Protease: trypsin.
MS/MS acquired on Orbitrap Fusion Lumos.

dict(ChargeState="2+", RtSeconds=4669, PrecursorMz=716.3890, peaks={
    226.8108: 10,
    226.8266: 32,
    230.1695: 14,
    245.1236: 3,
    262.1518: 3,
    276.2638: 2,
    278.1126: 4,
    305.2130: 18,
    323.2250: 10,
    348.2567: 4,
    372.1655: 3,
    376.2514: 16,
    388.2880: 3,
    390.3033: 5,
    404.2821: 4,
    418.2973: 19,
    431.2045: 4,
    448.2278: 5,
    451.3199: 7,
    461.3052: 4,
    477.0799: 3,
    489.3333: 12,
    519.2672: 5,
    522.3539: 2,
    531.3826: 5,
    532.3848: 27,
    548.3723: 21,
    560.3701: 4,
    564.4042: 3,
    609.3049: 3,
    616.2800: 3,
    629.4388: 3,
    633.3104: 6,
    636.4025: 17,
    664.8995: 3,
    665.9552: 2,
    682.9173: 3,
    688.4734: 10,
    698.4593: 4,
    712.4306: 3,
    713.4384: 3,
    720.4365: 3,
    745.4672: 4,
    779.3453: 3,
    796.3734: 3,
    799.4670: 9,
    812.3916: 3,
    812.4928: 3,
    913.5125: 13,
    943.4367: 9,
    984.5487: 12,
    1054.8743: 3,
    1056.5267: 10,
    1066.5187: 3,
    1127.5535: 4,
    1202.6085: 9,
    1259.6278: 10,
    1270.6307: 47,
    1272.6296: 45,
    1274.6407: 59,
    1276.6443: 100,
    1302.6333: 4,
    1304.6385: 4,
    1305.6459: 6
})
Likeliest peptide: [+304.2071]-ALFYNAWSR (confident)
Mods: a TMTpro tag on the N-terminus | Formula: C62[13C]7H99N15[15N]2O16 | Explained intensity: 23% | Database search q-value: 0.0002 | Order not fixed by the main ion series: S8-R9
Explained peaks:
mz,ion
245.12,y2-NH3+
262.15,y2+
305.21,cleaved tag
348.26,a1+
372.17,int. NAW
376.25,b1+
431.20,y3-NH3+
448.23,y3+
489.33,b2+
519.27,y4+
616.28,y5-NH3+
633.31,y5+
636.40,b3+
779.35,y6-NH3+
796.37,y6+
799.47,b4+
913.51,b5+
943.44,y7+
984.55,b6+
1056.53,y8+